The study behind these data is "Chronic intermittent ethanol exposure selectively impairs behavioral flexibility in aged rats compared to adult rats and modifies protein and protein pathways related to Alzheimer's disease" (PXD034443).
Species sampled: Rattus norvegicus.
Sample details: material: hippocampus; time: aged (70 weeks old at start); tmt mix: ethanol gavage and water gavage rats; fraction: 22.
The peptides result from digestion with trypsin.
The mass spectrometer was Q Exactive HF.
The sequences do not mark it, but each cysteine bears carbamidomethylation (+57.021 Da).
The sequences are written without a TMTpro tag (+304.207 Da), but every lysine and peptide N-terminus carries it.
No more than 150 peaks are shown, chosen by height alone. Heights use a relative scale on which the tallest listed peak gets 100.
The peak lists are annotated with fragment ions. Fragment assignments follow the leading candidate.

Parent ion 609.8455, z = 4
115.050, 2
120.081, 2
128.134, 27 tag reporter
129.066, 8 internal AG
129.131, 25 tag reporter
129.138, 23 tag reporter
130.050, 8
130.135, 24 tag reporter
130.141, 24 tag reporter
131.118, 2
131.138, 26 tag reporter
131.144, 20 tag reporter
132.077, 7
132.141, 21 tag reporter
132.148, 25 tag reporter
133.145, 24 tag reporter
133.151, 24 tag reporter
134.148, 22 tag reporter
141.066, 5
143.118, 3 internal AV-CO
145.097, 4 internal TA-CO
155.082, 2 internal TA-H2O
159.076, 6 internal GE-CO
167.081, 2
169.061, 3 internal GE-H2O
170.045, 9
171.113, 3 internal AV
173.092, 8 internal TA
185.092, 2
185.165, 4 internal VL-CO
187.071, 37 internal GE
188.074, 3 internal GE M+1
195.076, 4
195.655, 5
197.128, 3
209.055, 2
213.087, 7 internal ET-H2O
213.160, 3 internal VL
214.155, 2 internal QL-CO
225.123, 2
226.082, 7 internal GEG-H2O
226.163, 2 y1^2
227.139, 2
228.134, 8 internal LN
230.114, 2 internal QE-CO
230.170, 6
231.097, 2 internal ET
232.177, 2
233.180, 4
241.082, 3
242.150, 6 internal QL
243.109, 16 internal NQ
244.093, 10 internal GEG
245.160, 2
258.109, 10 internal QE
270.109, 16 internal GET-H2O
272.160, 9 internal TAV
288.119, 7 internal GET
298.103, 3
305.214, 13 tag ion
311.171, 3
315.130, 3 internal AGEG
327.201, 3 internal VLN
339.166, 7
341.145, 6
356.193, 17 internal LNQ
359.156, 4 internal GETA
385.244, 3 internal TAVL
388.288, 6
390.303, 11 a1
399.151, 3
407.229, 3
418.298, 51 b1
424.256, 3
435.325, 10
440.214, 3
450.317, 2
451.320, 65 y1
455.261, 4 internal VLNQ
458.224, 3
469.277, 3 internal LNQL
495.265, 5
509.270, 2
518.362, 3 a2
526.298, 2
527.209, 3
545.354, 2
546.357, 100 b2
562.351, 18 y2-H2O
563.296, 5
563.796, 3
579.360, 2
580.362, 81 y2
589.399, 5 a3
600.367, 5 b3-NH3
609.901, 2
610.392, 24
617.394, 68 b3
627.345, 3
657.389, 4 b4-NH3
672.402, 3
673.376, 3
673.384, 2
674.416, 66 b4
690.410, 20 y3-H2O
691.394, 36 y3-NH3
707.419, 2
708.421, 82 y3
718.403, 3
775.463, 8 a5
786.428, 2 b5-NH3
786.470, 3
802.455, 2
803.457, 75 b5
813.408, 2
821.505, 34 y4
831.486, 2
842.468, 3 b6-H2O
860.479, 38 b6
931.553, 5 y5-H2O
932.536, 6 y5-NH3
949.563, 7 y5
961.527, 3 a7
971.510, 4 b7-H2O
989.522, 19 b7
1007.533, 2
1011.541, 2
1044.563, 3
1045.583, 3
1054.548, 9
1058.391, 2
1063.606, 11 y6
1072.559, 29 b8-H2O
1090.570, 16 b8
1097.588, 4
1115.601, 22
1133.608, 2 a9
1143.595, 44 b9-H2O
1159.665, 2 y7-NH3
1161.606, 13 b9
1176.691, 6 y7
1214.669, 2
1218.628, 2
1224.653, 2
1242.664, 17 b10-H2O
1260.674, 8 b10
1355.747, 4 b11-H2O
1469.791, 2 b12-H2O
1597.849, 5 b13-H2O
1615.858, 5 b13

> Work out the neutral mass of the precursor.
2435.353 Da, i.e. (m/z − 1.00728) × 4.

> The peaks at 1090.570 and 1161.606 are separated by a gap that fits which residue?
The peaks are 71.036 apart, matching alanine (A) with residue mass 71.037.

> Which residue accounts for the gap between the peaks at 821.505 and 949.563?
Measured gap 128.058 versus residue mass 128.059: a match to glutamine (Q).

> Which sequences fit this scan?
IQAGEGETAVLNQLQEK
ID confidence: 99%